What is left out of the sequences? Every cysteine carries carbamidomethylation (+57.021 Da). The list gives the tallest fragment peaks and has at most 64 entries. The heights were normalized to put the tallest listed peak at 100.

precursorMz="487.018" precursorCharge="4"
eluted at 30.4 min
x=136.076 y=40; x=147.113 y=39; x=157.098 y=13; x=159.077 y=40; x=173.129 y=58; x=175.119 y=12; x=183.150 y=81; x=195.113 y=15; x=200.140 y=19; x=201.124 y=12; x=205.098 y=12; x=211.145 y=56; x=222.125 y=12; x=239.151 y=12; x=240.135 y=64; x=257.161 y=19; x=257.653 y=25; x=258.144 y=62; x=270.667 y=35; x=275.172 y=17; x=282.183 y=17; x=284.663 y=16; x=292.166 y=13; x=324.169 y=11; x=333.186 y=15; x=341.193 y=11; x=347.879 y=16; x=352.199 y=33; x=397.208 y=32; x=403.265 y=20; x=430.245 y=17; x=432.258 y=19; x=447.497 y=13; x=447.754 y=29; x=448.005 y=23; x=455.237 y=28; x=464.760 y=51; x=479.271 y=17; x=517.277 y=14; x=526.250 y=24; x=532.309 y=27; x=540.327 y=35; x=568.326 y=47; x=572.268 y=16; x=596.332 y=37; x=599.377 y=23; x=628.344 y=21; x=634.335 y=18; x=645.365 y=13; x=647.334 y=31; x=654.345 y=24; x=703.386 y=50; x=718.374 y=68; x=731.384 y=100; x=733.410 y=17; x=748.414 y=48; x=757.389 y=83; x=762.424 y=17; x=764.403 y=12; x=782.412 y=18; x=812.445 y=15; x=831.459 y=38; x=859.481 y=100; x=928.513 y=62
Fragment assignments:
147.113 y1 +K
275.172 y2 +Q
403.265 y3 +K
532.309 y4 +E
647.334 y5 +D
324.169 y5++
718.374 y6 +A
831.459 y7 +L
928.513 y8 +P
464.760 y8++
596.332 y15+++
159.077 b2 +GT
257.161 y2-H2O
258.144 y2-NH3
257.653 y4-H2O++
282.183 int. PLA
341.193 int. PSR
397.208 int. PLAD
455.237 int. PSRN
526.250 int. PLADE
654.345 int. PLADEK
731.384 int. PSRNLY
136.076 Imm-Y
Proposed peptide: GTPSRNLYKPLADEKQK
Est. probability: 99%
Modified residues: none
Calculated mass: 1944.0429 Da
Intensity explained: 42%
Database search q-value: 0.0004
Taxon: Bos taurus

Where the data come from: Source species: Bos taurus. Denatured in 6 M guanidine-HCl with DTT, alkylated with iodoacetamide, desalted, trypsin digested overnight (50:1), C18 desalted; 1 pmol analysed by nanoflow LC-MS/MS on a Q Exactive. Sample details: material: commercial serum albumin preparation; commercial source: VWR; extract: reduced, carbamidomethylated, trypsin digest. Protease: trypsin. The spectra come from Q Exactive, and fragmentation was by HCD.